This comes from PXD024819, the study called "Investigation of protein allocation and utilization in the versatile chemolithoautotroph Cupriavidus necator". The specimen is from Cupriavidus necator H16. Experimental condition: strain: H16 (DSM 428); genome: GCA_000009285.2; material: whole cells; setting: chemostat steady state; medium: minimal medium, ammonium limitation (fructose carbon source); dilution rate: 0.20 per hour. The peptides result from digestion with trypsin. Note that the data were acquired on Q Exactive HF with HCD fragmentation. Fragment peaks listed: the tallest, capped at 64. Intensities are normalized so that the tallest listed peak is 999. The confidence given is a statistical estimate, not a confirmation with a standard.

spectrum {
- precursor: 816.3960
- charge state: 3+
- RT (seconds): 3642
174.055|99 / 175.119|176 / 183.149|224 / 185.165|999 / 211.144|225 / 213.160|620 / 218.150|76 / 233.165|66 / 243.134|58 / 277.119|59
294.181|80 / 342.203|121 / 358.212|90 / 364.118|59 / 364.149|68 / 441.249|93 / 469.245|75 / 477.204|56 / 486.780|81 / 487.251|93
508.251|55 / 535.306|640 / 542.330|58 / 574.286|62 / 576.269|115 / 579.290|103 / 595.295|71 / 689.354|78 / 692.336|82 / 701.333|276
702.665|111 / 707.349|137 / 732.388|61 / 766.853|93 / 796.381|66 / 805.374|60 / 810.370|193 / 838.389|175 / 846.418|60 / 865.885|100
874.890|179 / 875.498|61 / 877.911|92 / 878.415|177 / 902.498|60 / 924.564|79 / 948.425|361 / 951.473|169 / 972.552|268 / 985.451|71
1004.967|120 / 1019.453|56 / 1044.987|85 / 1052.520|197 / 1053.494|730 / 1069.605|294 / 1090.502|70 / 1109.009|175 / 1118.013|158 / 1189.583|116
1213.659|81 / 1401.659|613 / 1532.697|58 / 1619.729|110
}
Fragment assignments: 175.119 y1+ +R, 508.251 y4+ +FAD, 579.290 y5+ +A, 707.349 y6+ +Q, 838.389 y7+ +M, 951.473 y8+ +L, 1052.520 y9+ +T, 1189.583 y10+ +H, 595.295 y10++, 1401.659 y12+ +PD, 701.333 y12++, 1532.697 y13+ +M, 766.853 y13++, 1619.729 y14+ +S, 810.370 y14++, 874.890 y15++ +E, 948.425 y16++ +F, 1004.967 y17++ +L, 1053.494 y18++ +P, 702.665 y18+++, 1118.013 y19++ +E, 213.160 b2+ +VI, 342.203 b3+ +E, 865.885 y15-H2O++, 1044.987 y18-NH3++, 1109.009 y19-H2O++, 185.165 a2+, 183.149 internal-PL-CO, 211.144 internal-PL, 243.134 internal-IE, 277.119 internal-FE, 358.212 internal-PLF, 364.149 internal-FES, 574.286 internal-PLFES
Ranking:
* VIEPLFESMPDHTLMQAFADR (near certain, 99%)
Mods: none; Theoretical neutral mass: 2446.1661 Da; Error: +0.0 ppm; Share of listed intensity explained: 68%; Cleavages seen: 16 of 20; Protein: Formate dehydrogenase alpha subunit (Fe4S4 domain) (fdhA1, Q0K7K8); Location: 586-606; Order taken from the database: V1-I2, P10-D11, F18-D20